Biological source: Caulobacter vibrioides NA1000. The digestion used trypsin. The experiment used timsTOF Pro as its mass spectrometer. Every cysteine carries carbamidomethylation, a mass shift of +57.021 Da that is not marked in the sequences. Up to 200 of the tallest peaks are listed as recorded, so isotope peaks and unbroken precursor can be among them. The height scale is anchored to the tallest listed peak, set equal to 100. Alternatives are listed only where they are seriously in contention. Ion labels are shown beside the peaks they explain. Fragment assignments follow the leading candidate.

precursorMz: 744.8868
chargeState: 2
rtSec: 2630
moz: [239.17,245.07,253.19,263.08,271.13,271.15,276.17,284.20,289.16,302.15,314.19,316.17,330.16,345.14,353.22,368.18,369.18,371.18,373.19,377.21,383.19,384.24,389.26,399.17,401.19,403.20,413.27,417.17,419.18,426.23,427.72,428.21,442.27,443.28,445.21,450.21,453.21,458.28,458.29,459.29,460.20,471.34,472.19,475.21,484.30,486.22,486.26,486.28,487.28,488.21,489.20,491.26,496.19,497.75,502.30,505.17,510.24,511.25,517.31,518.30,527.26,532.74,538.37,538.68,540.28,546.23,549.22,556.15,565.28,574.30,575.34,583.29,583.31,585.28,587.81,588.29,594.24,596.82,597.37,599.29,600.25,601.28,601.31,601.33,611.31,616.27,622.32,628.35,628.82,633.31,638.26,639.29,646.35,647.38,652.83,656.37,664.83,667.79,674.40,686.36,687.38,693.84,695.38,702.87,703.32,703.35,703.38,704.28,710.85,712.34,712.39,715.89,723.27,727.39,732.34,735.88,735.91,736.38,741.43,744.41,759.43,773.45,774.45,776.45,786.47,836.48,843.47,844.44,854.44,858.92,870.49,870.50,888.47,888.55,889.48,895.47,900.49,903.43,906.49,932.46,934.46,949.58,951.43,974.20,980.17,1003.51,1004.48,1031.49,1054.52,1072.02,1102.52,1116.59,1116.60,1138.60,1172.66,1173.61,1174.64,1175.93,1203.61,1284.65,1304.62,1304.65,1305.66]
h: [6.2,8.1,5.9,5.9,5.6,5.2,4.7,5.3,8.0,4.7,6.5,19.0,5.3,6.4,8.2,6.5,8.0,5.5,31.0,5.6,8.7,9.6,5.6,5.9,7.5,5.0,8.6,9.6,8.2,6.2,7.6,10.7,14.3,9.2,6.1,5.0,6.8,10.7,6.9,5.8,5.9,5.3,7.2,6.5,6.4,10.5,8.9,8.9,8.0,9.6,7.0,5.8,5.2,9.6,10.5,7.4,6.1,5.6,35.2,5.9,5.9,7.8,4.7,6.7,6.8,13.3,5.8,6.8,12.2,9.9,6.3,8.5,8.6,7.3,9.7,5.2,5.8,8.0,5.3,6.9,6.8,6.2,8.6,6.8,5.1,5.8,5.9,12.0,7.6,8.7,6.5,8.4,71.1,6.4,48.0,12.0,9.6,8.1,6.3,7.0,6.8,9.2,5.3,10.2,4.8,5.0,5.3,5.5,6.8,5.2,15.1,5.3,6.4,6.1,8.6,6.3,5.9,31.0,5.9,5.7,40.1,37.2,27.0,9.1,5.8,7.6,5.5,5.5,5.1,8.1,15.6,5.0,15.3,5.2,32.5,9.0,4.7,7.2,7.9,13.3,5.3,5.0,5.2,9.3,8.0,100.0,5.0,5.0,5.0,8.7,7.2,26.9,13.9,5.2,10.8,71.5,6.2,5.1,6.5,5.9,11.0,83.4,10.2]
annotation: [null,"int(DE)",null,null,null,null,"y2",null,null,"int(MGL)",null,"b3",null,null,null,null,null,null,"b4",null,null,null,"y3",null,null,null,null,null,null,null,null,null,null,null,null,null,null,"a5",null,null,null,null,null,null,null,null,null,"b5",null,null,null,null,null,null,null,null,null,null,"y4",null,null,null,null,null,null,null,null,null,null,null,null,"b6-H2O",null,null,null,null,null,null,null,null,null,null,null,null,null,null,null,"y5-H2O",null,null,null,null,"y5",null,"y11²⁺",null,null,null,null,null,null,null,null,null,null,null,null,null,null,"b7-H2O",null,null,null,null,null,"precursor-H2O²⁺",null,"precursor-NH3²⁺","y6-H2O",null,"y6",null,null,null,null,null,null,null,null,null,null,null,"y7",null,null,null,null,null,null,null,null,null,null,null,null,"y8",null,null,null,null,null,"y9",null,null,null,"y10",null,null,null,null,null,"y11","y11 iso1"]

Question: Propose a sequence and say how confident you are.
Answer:
  LAMGLDELEQLTR [0.99]

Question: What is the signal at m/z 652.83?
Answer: Ion: y11²⁺. m/z: 652.83. Corresponds to the last 11 residues (MGLDELEQLTR), charge 2+.